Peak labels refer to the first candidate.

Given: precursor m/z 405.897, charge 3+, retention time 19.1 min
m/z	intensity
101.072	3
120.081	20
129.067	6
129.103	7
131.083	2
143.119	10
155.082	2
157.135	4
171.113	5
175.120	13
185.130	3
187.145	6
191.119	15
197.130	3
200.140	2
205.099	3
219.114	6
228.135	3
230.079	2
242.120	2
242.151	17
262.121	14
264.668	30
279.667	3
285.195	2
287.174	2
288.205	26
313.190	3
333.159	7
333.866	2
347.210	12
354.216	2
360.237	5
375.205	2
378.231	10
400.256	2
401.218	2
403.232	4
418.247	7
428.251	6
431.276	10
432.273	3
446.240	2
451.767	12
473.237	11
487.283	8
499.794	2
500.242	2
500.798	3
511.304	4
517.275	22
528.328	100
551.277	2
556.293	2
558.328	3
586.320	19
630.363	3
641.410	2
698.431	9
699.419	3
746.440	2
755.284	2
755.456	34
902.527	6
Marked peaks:
175.120,y1 +R
288.205,y2 +I
403.232,y3 +D
517.275,y4 +N
630.363,y5 +L
287.174,b3 +SAK
473.237,b5 +AD
586.320,b6 +I
500.242,y4-NH3
131.083,a2
558.328,a6
Best candidate: SAKADILNDIR
Certainty: 99%
Elemental formula: C51H90N16O18 | Monoisotopic mass: 1214.6619 Da | Share of listed intensity explained: 20% | Backbone bonds with an ion: 7 of 10 | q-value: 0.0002 | Protein match: ATP synthase subunit alpha (atpA, A0A8S0W1Q7) | Residues: 471-481 | Organism: Acididesulfobacillus acetoxydans | Order not fixed by the main ion series: S1-K3, A4-D5
Looks chimeric with: AGLAFGGIPAGKR, charge 3, m/z 405.57; its peaks: b2 129.067, b3 242.151, b4 313.190, y3 360.237, y4 431.276, y5 528.328, y6 641.410, y7 698.431, y8 755.456, y9 902.527

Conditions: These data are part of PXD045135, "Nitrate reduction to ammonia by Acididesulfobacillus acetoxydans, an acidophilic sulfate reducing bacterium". Sample origin: Acididesulfobacillus acetoxydans. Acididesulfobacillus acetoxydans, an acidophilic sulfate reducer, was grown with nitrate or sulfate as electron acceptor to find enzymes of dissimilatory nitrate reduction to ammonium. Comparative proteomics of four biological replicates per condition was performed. Experimental condition: strain: DSM 29876; material: cells; medium: anoxic basal medium with glycerol and yeast extract; time: mid-exponential phase; treatment: nitrate as electron acceptor (20 mM nitrate). For digestion, trypsin was used. How were the spectra acquired? On Orbitrap Exploris 480, using HCD.